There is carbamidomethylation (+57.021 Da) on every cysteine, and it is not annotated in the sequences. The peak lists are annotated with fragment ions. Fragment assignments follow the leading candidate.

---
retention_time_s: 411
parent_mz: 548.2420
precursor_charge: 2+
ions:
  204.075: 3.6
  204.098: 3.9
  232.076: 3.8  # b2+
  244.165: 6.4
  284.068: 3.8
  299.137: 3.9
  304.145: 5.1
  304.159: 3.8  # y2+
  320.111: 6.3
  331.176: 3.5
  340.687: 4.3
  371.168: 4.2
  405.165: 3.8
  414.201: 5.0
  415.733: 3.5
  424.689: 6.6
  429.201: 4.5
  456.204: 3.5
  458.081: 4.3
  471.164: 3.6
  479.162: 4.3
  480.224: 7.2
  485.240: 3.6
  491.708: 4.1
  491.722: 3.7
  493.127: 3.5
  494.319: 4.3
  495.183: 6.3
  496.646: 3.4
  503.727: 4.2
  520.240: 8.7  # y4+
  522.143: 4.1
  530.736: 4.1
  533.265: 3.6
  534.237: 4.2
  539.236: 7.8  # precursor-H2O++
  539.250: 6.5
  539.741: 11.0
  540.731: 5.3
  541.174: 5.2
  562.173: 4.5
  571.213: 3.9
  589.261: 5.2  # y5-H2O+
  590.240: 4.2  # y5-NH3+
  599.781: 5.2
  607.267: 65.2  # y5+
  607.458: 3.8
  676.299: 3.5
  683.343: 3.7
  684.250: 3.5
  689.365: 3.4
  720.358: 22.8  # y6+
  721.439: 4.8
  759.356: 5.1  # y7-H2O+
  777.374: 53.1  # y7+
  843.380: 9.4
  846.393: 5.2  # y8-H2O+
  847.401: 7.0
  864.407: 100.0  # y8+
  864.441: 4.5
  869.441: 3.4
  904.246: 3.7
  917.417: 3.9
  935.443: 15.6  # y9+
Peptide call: CASGLSSEER, 0.99
Mods: only the fixed ones; Theoretical neutral mass: 1094.4662 Da; Share of listed intensity explained: 56%; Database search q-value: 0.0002; Observed mass: 1094.469 Da

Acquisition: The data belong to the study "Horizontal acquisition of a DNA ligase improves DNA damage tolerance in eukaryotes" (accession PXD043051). This sample is of Adineta vaga origin. Sample details: material: whole animal soluble protein extract. The peptides result from digestion with trypsin. Spectra from timsTOF Pro.